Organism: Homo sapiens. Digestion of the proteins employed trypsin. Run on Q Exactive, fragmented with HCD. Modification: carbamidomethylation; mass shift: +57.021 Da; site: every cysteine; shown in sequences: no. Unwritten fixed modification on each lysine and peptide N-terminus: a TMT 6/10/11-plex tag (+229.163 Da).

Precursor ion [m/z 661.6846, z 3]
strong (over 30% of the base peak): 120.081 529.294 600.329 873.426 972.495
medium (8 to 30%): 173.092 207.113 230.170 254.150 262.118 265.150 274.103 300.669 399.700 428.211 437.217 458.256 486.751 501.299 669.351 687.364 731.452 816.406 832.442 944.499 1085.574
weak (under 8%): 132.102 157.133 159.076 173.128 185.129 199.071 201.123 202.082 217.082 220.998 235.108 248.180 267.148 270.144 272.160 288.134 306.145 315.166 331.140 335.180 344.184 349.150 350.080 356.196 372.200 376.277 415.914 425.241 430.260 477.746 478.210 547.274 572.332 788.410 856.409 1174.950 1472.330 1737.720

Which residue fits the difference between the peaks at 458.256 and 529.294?
The interval measures 71.038 and matches alanine (A), residue mass 71.037.

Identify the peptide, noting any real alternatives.
NNAASEGVLASFFNSLL
Confidence in the match: 0.99

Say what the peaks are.
120.081 (immonium F), 132.102 (y1), 157.133 (internal LA-CO), 159.076 (internal AS), 173.128 (internal SL-CO), 185.129 (internal LA), 199.071 (internal SE-H2O), 201.123 (internal SL), 202.082 (internal NS), 207.113 (internal SF-CO), 217.082 (internal SE), 230.170 (intact tag), 235.108 (internal SF), 254.150 (internal LAS-H2O), 262.118 (internal FN), 272.160 (internal LAS), 274.103 (internal SEG), 288.134 (internal ASF-H2O), 306.145 (internal ASF), 315.166 (internal NSL), 331.140 (internal FNS-H2O), 349.150 (internal FNS), 430.260 (a2), 458.256 (b2), 501.299 (a3), 529.294 (b3), 572.332 (a4), 600.329 (b4), 669.351 (b5-H2O), 687.364 (b5), 788.410 (a6), 816.406 (b6), 873.426 (b7), 944.499 (a8), 972.495 (b8), 1085.574 (b9)

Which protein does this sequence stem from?
Cytoplasmic dynein 1 light intermediate chain 2 (DYNC1LI2, O43237), residues 421 to 437.

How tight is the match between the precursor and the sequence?
Using the theoretical m/z of 661.6843, one obtains an error of +0.4 ppm.